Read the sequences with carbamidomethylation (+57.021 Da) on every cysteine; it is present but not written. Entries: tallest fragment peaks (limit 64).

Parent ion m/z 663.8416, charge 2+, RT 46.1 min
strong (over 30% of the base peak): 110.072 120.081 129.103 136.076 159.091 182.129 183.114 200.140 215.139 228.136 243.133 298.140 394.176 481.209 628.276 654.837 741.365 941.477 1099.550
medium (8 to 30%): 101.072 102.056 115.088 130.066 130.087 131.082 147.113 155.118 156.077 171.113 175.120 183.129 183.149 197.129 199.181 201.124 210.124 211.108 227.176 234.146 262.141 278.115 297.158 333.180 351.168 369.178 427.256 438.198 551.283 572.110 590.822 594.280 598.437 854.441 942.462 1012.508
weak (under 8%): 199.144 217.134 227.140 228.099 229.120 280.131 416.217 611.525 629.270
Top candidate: QVSASLLFSCSK, probability 0.99
Modifications: only the fixed ones | Monoisotopic mass: 1325.6649 Da | From protein: BCL-6 corepressor (BCOR, Q6W2J9) | Residues: 1700-1711
Fragment annotation:
* 101.072 = a1
* 120.081 = immonium F
* 129.103 = y1-H2O
* 130.087 = y1-NH3
* 147.113 = y1
* 183.114 = SL-H2O internal
* 199.181 = LL-CO internal
* 200.140 = a2
* 201.124 = SL internal
* 210.124 = b2-H2O
* 211.108 = b2-NH3
* 227.176 = LL internal
* 228.136 = b2
* 234.146 = y2
* 297.158 = b3-H2O
* 298.140 = b3-NH3
* 369.178 = b4-NH3
* 394.176 = y3
* 481.209 = y4
* 628.276 = y5
* 654.837 = prec-H2O^2
* 741.365 = y6
* 854.441 = y7
* 941.477 = y8
* 1012.508 = y9
* 1099.550 = y10

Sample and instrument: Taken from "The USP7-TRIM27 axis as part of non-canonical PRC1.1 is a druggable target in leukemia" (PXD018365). The sample originates from Homo sapiens. Recorded for this sample: strain: K562; genotype: expressing GFP-RING1B; treatment: vehicle (DMSO); extract: GFP-Trap pull-down. enzyme=trypsin. MS instrument: Q Exactive | fragmentation: HCD.